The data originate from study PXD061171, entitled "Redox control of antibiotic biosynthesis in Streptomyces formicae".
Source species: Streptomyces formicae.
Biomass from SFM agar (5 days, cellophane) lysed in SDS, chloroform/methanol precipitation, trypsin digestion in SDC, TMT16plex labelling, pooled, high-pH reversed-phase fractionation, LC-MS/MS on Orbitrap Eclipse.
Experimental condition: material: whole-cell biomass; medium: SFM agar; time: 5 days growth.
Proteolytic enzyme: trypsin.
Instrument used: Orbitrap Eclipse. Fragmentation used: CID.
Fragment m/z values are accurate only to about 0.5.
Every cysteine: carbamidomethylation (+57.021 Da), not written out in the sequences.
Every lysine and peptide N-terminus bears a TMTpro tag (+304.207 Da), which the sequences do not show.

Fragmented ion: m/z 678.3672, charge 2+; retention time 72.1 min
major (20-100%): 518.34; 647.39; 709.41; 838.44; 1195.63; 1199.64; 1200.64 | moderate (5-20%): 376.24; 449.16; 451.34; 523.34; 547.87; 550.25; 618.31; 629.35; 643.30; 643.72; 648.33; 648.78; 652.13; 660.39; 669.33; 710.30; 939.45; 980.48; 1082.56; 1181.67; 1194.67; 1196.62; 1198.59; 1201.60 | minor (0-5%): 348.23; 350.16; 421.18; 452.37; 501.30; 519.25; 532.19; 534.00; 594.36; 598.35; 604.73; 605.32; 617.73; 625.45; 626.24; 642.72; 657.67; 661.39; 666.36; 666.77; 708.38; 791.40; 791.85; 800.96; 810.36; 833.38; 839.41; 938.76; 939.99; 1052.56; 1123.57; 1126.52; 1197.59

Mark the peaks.
  421.18 y3 +FVR
  518.34 y4 +P
  647.39 y5 +E
  833.38 y7 +AD
  980.48 y8 +F
  376.24 b1 +A
  523.34 b2 +F
  594.36 b3 +A
  709.41 b4 +D
  838.44 b5 +E
  1082.56 b7 +PF
  1181.67 b8 +V
  501.30 y4-NH3
  629.35 y5-H2O
  348.23 a1
  669.33 prec-H2O(2+)
  519.25 y4 13C
  648.33 y5 13C
  710.30 b4 13C
  839.41 b5 13C

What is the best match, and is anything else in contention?
AFADEPFVR 0.99

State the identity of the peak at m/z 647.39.
At m/z 647.39 the ion is y5, which denotes the last 5 residues (EPFVR), charge 1+.

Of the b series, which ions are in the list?
b1, b2, b3, b4, b5, b7 and b8.

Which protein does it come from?
N-acetyl-gamma-glutamyl-phosphate reductase (argC, A0A291Q4J2), residues 262 to 270.

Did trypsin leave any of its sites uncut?
No missed sites.